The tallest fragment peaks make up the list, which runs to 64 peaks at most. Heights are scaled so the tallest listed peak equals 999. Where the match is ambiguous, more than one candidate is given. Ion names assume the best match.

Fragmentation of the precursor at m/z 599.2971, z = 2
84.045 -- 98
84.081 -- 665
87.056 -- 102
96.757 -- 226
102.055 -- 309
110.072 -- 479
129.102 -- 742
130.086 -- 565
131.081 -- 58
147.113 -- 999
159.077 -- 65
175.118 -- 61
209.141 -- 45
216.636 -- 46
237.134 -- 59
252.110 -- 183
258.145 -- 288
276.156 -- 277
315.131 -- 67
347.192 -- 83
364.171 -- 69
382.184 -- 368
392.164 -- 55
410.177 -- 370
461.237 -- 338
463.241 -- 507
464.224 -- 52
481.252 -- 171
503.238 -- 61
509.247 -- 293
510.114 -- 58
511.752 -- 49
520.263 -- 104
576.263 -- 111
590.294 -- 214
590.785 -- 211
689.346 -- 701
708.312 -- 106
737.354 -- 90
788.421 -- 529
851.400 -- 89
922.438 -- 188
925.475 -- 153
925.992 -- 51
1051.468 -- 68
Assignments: 147.113 is y1 +K, 276.156 is y2 +E, 347.192 is y3 +A, 461.237 is y4 +N, 576.263 is y5 +D, 689.346 is y6 +L, 788.421 is y7 +V, 925.475 is y8 +H, 463.241 is y8 2+, 520.263 is y9 2+ +N, 159.077 is b2 +GT, 410.177 is b4 +NH, 509.247 is b5 +V, 737.354 is b7 +LD, 851.400 is b8 +N, 922.438 is b9 +A, 129.102 is y1-H2O, 130.086 is y1-NH3, 258.145 is y2-H2O, 511.752 is y9-NH3 2+, 392.164 is b4-H2O, 131.081 is a2, 382.184 is a4, 481.252 is a5, 590.294 is precursor-H2O 2+, 590.785 is precursor-NH3 2+, 209.141 is internal HV-CO, 237.134 is internal HV, 252.110 is internal NH, 315.131 is internal NAE, 84.045 is E-H2O immonium, 84.081 is K-NH3 immonium, 87.056 is N immonium, 102.055 is E immonium, 110.072 is H immonium
Best candidate: GTNHVLDNAEK
Estimated confidence: near certain, 99%
Monoisotopic mass: 1196.5786 Da
Mass error: +0.9 ppm
Share of listed intensity explained: 92%
Protein match: Proline iminopeptidase (TRIADDRAFT_37422, B3RT61)
Precursor neutral mass: 1196.580 Da

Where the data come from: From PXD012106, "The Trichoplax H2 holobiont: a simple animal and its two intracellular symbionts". The specimen is from Trichoplax sp. H2. Sample details: material: whole animals. Digested with trypsin. Fragment spectra were generated by HCD and measured on Q Exactive.